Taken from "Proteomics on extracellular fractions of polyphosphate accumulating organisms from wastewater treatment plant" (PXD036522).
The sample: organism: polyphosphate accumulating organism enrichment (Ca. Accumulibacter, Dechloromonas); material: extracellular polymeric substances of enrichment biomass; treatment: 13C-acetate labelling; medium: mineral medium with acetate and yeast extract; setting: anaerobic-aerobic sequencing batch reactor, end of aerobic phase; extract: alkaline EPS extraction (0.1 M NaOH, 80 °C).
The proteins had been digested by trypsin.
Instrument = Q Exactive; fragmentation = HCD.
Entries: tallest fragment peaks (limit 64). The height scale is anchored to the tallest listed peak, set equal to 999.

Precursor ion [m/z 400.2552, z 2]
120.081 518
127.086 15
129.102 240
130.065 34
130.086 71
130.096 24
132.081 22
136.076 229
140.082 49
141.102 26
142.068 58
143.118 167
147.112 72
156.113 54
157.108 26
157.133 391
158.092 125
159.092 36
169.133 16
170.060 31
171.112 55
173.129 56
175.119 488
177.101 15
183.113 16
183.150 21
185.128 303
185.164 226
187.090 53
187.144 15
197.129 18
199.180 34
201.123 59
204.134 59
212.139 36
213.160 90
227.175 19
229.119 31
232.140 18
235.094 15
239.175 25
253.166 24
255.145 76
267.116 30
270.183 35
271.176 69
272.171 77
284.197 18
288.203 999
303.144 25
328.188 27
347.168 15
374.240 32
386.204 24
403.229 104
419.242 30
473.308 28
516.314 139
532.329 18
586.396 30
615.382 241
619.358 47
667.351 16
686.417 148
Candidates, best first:
#1 LAVIDLR | confident
Modifications: none
Calculated monoisotopic mass: 798.4963 Da
Intensity explained: 61%
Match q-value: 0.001
Order not fixed by the main ion series: none
Peak assignments:
y1	175.119
y2	288.203
y3	403.229
y4	516.314
y5	615.382
y6	686.417
b2	185.128
b3	284.197
y1-H2O	157.108
y1-NH3	158.092
y2-NH3	271.176
y3-NH3	386.204
a2	157.133
internal AV-CO	143.118
internal AV	171.112
internal VI-CO	185.164
internal ID-CO	201.123
internal VI	213.160
internal ID	229.119
internal VID	328.188